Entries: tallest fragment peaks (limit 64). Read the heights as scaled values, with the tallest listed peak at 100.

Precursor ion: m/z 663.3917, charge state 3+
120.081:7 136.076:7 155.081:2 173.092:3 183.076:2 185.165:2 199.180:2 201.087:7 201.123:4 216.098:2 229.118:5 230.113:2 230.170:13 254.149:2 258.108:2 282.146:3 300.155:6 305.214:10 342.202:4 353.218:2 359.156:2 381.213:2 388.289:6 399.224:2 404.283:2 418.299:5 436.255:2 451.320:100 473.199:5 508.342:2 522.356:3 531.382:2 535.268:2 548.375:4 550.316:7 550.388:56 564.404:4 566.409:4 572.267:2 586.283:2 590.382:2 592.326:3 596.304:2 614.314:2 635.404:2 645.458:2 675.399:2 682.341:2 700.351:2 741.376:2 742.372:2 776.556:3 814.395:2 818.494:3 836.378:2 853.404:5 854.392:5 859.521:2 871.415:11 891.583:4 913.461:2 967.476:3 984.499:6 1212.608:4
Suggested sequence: EAVVNTQELLDLLVK[+304.2071] (firm, 99%)
Modifications: a TMTpro tag on K15
Formula: C83[13C]7H155N19[15N]2O28
Theoretical neutral mass: 1987.1526 Da
Intensity explained: 71%
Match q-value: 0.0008
From protein: Pre-mRNA-processing-splicing factor 8 (Prpf8, Q99PV0)
Species: Mus musculus
Residues the ladder does not order: E1-A2, N5-T6
Annotation:
451.32: y1
550.39: y2
776.56: y4
891.58: y5
201.09: b2
300.16: b3
399.22: b4
614.31: b6
742.37: b7
871.42: b8
984.50: b9
1212.61: b11
645.46: y3-H2O
183.08: b2-H2O
282.15: b3-H2O
381.21: b4-H2O
596.30: b6-H2O
853.40: b8-H2O
854.39: b8-NH3
967.48: b9-NH3
173.09: a2
201.12: internal LD-CO
216.10: internal NT
229.12: internal LD
230.11: internal TQ
258.11: internal QE
342.20: internal LLD
359.16: internal TQE
473.20: internal NTQE
305.21: whole tag

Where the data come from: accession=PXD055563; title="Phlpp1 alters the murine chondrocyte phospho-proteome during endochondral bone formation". The sample analysed here came from Mus musculus. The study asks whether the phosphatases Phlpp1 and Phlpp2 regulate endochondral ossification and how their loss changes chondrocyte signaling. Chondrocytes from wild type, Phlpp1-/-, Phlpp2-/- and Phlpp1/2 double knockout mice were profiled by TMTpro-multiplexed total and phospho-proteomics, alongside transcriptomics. Sample details: material: chondrocytes; extract: total protein (unenriched); fraction: 04. Proteolysis: trypsin. Tandem mass spectra were obtained on Orbitrap Fusion Lumos.